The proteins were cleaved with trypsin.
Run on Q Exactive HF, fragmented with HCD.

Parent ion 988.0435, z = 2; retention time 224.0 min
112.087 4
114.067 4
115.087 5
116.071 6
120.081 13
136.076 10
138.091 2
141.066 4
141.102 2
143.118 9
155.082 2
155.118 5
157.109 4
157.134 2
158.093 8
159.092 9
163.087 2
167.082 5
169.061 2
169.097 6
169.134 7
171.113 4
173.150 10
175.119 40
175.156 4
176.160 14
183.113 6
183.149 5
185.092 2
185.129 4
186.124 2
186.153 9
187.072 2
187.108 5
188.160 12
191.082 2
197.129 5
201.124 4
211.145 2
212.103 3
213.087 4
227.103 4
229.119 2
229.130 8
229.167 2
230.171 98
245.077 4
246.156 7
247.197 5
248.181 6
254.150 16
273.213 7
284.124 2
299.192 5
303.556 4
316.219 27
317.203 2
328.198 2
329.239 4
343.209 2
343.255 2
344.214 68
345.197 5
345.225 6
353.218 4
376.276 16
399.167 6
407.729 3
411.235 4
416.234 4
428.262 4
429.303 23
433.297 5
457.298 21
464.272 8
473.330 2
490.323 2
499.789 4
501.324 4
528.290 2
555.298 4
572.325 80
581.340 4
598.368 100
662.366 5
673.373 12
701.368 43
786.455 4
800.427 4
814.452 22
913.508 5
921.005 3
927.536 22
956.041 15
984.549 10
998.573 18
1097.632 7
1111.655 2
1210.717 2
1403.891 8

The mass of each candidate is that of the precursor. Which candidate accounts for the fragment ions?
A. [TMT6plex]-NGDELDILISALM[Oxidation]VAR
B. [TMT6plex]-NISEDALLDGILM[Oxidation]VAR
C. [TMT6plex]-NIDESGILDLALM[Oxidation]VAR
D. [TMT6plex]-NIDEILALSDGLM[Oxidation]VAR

D; [TMT6plex]-NIDEILALSDGLM[Oxidation]VAR. b and y ion matches: 4 for A, 6 for B, 7 for C and 12 for D.

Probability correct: 99%
Matched peaks: y6-CH4SO (598.368), tag ion (230.171), b3 (572.325), b1 (344.214), b4 (701.368), y1 (175.119), a1 (316.219), a2 (429.303), b6 (927.536), b5 (814.452), b2 (457.298), b7 (998.573), p-CH4SO++ (956.041), a4 (673.373), y10-CH4SO (984.549), y1-NH3 (158.093), y2-NH3 (229.130), y11-CH4SO (1097.632), y2 (246.156), y3 (345.225), y6 (662.366), y9-CH4SO (913.508), b3-NH3 (555.298), y4-CH4SO (428.262), y1-H2O (157.109), y8-CH4SO (800.427), immonium R-NH3 (112.087), a5 (786.455), y12-CH4SO (1210.717), b8 (1111.655), y3-NH3 (328.198)